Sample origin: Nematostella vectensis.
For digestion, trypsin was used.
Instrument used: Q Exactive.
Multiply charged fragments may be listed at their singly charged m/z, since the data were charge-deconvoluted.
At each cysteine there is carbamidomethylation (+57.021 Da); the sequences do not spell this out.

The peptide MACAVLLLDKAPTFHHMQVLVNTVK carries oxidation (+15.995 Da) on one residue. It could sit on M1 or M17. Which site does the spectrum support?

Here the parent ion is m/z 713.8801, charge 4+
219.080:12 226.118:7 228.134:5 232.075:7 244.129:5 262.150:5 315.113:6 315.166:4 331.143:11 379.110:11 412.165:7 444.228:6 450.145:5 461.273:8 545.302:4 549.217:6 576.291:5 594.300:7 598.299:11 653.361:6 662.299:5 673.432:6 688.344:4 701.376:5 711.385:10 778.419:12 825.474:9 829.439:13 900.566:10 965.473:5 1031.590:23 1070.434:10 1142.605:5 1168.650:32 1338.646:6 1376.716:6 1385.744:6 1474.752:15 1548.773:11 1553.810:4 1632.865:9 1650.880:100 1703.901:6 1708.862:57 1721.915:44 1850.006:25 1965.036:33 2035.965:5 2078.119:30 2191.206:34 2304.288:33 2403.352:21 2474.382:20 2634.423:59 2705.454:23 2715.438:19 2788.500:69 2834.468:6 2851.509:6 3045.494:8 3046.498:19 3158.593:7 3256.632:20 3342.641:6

Assigned site M1: M[Oxidation]ACAVLLLDKAPTFHHMQVLVNTVK. M1, not M17, is consistent with y_15 at 1721.915, y_19 at 2191.206 and y_23 at 2634.423.

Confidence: 0.99
Labelled peaks: y_14 = 1650.880, y_23 = 2634.423, y_15 = 1721.915, y_19 = 2191.206, y_20 = 2304.288, y_17 = 1965.036, y_10 = 1168.650, y_18 = 2078.119, y_16 = 1850.006, y_24 = 2705.454, y_9 = 1031.590, y_21 = 2403.352, y_22 = 2474.382, b_2 = 219.080, b_6-CH4SO = 598.299, CAV internal = 331.143, b_3 = 379.110, b_7-CH4SO = 711.385, y_14-H2O = 1632.865, y_22+++ = 825.474, y_4 = 461.273, AC internal = 232.075, y_15-H2O = 1703.901, y_11++ = 653.361, y_6 = 673.432, CAVL internal = 444.228, b_5 = 549.217, b_3-CH4SO = 315.113, DK internal = 244.129, QV internal = 228.134, b_6 = 662.299, b_4 = 450.145, y_13 = 1553.810, DKA internal = 315.166